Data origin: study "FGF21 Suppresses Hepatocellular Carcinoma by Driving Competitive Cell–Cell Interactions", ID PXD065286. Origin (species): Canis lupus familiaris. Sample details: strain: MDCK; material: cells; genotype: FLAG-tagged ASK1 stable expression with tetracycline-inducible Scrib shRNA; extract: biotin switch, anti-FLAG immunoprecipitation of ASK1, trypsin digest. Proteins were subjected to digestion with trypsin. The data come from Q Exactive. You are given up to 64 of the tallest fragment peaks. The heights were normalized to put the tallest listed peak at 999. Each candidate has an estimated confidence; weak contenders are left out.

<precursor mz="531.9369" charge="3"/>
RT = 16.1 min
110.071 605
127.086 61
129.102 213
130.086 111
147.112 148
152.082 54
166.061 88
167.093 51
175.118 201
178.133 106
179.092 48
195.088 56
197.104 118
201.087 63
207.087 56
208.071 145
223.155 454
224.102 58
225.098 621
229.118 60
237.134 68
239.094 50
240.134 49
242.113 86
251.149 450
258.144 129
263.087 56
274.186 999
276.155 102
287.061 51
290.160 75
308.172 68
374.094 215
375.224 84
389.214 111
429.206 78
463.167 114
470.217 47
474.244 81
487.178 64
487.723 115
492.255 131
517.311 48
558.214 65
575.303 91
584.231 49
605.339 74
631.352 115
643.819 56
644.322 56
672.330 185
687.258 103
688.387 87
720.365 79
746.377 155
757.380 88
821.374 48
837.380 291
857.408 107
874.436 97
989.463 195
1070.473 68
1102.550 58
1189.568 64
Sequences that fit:
1. HLGPSLDQDNKDVR, 0.99
Mods: none | Theoretical neutral mass: 1592.7907 Da | Bonds covered: 12 of 13 | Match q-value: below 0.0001 | Organism: Canis lupus | Residues the ladder does not order: H1-L2
Identified fragments: y(1)+ +R at 175.118, y(2)+ +V at 274.186, y(3)+ +D at 389.214, y(4)+ +K at 517.311, y(5)+ +N at 631.352, y(6)+ +D at 746.377, y(7)+ +Q at 874.436, y(8)+ +D at 989.463, y(9)+ +L at 1102.550, y(10)+ +S at 1189.568, y(11)++ +P at 643.819, y(12)++ +G at 672.330, b(2)+ +HL at 251.149, b(3)+ +G at 308.172, b(5)+ +PS at 492.255, b(6)+ +L at 605.339, b(7)+ +D at 720.365, y(7)-NH3+ at 857.408, y(7)-NH3++ at 429.206, b(3)-H2O+ at 290.160, b(5)-H2O+ at 474.244, a(2)+ at 223.155, internal GPS-H2O at 224.102, internal LD at 229.118, internal GPS at 242.113, Imm-H at 110.071, y(11)++ M+1 at 644.322